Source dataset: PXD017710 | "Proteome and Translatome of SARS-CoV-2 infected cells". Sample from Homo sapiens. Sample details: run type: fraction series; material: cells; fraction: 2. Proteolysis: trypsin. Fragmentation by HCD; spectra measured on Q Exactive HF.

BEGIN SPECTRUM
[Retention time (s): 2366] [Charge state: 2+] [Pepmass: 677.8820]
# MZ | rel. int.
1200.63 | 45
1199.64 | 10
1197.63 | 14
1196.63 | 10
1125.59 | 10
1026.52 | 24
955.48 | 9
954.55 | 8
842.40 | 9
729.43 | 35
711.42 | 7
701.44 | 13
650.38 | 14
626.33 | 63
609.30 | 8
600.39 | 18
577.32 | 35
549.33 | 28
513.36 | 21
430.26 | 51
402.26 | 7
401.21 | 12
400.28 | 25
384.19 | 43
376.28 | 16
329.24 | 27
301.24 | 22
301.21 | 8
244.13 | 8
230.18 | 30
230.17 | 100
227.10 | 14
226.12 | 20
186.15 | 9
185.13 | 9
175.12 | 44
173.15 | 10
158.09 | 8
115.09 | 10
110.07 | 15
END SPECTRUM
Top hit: (+229.16)-VALSEPQPER
Posterior probability: 99%
PTMs: a TMT 6/10/11-plex tag on the N-terminus; Calculated monoisotopic mass: 1353.7455 Da; Protein match: Serrate RNA effector molecule homolog (SRRT, Q9BXP5); Residues: 450-459; Species: Homo sapiens
Fragment assignments:
- y1, 175.12
- y3, 401.21
- y5, 626.33
- y7, 842.40
- y8, 955.48
- y9, 1026.52
- b1, 329.24
- b2, 400.28
- b3, 513.36
- b4, 600.39
- b5, 729.43
- b7, 954.55
- y1-NH3, 158.09
- y3-NH3, 384.19
- y5-NH3, 609.30
- b5-H2O, 711.42
- a1, 301.24
- a5, 701.44
- int AL, 185.13
- int PQ, 226.12
- int EP, 227.10
- cleaved tag, 230.17